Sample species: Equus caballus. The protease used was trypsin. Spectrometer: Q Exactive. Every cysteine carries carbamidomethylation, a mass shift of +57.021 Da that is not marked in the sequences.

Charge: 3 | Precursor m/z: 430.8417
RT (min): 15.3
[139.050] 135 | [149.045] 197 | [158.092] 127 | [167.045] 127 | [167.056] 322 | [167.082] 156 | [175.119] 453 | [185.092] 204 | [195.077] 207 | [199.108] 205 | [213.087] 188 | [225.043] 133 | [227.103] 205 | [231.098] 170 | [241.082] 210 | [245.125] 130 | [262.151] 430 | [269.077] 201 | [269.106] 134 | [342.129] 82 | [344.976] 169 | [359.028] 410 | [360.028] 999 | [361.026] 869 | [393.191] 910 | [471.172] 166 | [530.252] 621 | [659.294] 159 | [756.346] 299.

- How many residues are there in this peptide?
  Its length is 10 residues.

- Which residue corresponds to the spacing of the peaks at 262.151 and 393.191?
  Subtraction gives 131.040, which matches the residue mass of methionine (M) (131.040).

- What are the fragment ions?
  175.119 y1; 262.151 y2; 393.191 y3; 530.252 y4; 659.294 y5; 756.346 y6; 158.092 y1-NH3; 245.125 y2-NH3; 213.087 b2-CH4SO; 342.129 b3-CH4SO; 471.172 b4-CH4SO

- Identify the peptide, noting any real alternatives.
  M[+15.9949]EEEPEHMSR
Probability correct: 0.99

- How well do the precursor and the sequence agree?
  Computed m/z 430.8412, giving +1.3 ppm error.

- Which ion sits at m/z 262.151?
  m/z 262.151 is labelled y2, which refers to the last 2 residues (SR), charge 1+.